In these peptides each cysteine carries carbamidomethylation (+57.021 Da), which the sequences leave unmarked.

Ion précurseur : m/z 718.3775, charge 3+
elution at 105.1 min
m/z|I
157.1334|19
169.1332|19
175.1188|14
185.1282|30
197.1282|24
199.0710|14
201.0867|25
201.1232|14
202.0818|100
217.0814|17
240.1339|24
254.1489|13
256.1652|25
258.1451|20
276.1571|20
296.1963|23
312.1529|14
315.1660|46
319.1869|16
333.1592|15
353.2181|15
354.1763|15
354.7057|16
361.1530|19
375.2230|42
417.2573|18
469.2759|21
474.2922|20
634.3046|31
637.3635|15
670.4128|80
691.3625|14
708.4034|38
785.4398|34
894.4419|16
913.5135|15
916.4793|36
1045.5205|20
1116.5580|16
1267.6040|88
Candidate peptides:
1. IAAVNPAALSEAEMDPVVVEK, probability 0.99
PTMs: none | Molecular formula: C94H157N23O32S | Monoisotopic mass: 2152.1086 Da | Share of listed intensity explained: 60% | Bonds covered: 13 of 20 | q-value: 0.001 | Precursor neutral mass: 2152.111 Da | Cleavage: one end was not made by the enzyme
Annotated peaks: y2 276.1571; y3 375.2230; y4 474.2922; y6 670.4128; y7 785.4398; y8 916.4793; y9 1045.5205; y10 1116.5580; b2 185.1282; b3 256.1652; b5 469.2759; b7 637.3635; b8 708.4034; y2-H2O 258.1451; a2 157.1334; int PV-CO 169.1332; int PV 197.1282; int SE-H2O 199.0710; int EA 201.0867; int LS 201.1232; int SE 217.0814; int PAA 240.1339; int PVV 296.1963; int DPV 312.1529; int PAAL 353.2181; int NPAA 354.1763

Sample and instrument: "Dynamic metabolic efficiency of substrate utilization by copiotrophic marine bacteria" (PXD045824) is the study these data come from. Species in the dataset: Alteromonas macleodii and Ruegeria pomeroyi DSS-3. Conditions of this sample: strain: DSS-3; material: cells; medium: acetate. The peptides come from proteins digested with trypsin. Tandem mass spectra were obtained on Orbitrap Fusion.